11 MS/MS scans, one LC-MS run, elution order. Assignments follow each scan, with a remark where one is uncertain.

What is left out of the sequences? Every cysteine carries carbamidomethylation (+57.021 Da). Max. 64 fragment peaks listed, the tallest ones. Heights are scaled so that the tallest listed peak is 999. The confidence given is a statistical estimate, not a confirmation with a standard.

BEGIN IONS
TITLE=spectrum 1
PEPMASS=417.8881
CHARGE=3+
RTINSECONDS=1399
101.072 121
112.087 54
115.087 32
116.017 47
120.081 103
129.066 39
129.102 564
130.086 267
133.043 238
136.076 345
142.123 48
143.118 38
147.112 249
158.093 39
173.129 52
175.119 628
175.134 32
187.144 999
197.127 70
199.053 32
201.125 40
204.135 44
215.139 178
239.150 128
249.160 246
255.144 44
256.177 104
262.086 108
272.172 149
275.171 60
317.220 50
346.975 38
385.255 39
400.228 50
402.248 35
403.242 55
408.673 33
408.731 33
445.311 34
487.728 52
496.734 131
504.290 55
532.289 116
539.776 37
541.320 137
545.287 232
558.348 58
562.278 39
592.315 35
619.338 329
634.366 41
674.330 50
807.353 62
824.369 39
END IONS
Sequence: VRFECDKGLK
Conf.: 95%
Explained intensity: 33%
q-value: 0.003
Assigned peaks:
ion	m/z
immonium R-NH3	112.087
immonium F	120.081
y1-H2O	129.102
y1-NH3	130.086
immonium C(cam)	133.043
y1	147.112
b2-NH3	239.150
b2	256.177
y3	317.220
b3	403.242
y4	445.311
b8-H2O++	487.728
b8++	496.734
a4	504.290
b4	532.289
b6	807.353

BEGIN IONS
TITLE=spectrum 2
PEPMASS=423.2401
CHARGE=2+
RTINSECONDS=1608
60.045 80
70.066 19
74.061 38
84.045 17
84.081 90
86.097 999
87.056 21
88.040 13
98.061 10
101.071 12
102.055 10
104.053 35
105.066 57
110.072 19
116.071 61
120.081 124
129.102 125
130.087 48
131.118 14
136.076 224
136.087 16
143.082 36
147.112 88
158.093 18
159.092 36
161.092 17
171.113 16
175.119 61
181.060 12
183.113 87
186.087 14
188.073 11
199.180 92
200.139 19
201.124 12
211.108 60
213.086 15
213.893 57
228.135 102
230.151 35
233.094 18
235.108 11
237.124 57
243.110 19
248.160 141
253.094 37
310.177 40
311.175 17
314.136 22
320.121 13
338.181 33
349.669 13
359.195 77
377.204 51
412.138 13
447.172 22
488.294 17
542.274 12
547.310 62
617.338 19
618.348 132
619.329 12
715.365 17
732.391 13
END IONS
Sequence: LNAGIETK
Conf.: 90%
Explained intensity: 61%
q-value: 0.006
Assigned peaks:
ion	m/z
immonium T	74.061
immonium E-H2O	84.045
immonium K-NH3	84.081
immonium L/I	86.097
immonium N	87.056
immonium E	102.055
y1-H2O	129.102
y1-NH3	130.087
y1	147.112
internal-NA-CO	158.093
internal-GI	171.113
internal-NA	186.087
a2	200.139
b2-NH3	211.108
b2	228.135
y2-H2O	230.151
internal-NAG	243.110
y2	248.160
b4-H2O	338.181
y3-H2O	359.195
y3	377.204
y5	547.310
y6	618.348
y7-NH3	715.365
y7	732.391

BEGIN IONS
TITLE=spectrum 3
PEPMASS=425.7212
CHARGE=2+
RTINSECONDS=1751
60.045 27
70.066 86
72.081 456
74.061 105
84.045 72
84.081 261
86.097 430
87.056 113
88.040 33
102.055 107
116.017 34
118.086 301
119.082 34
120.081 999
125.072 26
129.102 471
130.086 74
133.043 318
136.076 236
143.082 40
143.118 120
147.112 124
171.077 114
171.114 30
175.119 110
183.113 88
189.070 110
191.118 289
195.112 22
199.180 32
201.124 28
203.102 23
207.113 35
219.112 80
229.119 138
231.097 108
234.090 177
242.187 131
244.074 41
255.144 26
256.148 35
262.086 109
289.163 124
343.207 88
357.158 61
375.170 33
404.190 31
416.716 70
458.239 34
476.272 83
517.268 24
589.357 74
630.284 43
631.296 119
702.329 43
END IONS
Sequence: unassigned

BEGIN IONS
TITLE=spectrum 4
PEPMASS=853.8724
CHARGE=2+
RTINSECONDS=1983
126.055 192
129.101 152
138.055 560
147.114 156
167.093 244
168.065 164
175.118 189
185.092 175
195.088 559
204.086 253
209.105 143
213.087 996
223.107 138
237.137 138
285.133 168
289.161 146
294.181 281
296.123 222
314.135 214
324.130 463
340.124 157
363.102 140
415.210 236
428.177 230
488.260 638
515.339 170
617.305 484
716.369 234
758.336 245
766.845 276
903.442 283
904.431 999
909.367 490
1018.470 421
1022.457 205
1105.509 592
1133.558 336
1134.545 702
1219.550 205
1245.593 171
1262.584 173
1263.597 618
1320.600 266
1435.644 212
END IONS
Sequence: not identified

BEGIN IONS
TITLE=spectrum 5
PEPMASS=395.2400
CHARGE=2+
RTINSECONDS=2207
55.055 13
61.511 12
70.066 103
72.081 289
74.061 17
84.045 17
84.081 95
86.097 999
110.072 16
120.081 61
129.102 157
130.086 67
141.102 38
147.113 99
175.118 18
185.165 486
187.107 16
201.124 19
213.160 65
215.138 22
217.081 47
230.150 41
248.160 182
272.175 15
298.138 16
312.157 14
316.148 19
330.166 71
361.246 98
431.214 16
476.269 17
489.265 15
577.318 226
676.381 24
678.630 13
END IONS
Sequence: LVTDLTK
Conf.: 95%
Explained intensity: 90%
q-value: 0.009
Assigned peaks:
ion	m/z
immonium V	72.081
immonium T	74.061
immonium K-NH3	84.081
immonium L/I	86.097
y1-H2O	129.102
y1-NH3	130.086
y1	147.113
a2	185.165
internal-VT	201.124
b2	213.160
internal-LT	215.138
internal-TD	217.081
y2-H2O	230.150
y2	248.160
internal-VTD-H2O	298.138
internal-TDL-H2O	312.157
internal-VTD	316.148
internal-TDL	330.166
y3	361.246
internal-TDLT	431.214
y4	476.269
y5	577.318
y6	676.381

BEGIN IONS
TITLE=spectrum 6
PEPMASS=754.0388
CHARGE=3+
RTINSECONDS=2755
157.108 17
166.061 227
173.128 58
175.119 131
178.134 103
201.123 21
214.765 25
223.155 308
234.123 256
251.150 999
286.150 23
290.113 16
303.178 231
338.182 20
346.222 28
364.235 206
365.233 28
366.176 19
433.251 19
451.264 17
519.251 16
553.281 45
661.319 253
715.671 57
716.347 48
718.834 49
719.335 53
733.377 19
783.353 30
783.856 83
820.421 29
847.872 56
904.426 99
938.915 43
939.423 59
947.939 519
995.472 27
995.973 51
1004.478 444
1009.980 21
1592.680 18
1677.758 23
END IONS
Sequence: no confident match

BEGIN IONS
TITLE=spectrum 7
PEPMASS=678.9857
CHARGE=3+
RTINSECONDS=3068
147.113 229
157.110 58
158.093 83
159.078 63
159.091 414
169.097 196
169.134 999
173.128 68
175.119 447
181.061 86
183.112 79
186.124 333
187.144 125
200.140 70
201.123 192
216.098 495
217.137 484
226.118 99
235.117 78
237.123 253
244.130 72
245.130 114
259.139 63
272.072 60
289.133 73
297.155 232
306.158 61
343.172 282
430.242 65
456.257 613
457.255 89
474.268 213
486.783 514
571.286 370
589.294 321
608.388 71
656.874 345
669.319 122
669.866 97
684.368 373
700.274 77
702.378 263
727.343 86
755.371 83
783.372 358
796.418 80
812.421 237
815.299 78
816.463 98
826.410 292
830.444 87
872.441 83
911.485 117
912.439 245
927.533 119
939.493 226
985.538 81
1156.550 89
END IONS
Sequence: unidentified

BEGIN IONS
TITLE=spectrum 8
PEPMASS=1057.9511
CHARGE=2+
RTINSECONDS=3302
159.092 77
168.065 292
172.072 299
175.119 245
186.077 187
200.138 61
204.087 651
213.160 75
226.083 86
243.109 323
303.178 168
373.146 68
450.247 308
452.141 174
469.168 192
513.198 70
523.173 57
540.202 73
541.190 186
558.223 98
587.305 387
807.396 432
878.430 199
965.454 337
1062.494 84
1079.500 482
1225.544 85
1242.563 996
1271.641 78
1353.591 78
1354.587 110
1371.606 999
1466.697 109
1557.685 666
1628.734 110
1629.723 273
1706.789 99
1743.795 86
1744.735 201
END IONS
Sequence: no confident match

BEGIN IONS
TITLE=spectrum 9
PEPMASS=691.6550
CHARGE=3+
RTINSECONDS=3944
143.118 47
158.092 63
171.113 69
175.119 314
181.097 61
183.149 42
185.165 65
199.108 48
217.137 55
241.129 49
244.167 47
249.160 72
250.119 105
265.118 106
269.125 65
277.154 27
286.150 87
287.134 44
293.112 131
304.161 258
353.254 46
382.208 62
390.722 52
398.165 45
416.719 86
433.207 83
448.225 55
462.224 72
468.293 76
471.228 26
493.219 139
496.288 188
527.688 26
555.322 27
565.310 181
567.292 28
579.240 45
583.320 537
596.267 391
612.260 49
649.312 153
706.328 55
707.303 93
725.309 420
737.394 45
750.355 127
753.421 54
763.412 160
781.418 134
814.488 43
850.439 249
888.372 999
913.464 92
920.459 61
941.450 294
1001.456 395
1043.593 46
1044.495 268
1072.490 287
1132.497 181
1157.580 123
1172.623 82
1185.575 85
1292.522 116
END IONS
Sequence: no reliable match

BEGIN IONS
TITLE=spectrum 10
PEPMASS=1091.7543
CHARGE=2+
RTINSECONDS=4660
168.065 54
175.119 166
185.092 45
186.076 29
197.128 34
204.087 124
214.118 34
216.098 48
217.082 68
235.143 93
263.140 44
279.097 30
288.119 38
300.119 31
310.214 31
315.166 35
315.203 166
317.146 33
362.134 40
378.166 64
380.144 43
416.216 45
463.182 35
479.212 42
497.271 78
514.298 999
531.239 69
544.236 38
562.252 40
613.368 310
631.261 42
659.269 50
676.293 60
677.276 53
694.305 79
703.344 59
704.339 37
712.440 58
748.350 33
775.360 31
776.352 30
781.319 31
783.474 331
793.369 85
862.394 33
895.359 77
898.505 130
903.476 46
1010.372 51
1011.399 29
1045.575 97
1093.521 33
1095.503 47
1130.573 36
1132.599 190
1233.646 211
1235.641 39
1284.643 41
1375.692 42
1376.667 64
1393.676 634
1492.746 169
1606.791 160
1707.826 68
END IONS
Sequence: not identified

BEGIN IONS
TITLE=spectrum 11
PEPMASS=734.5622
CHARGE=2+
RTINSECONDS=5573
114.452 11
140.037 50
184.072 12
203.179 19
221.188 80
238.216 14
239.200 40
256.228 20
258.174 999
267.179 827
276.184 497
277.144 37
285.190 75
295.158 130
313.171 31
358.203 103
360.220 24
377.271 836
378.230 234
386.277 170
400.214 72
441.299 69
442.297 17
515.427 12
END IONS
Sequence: not identified

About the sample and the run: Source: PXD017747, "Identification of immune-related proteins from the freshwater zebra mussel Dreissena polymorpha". Sample from Dreissena polymorpha. The sample was digested using trypsin. Instrument used: Q Exactive HF.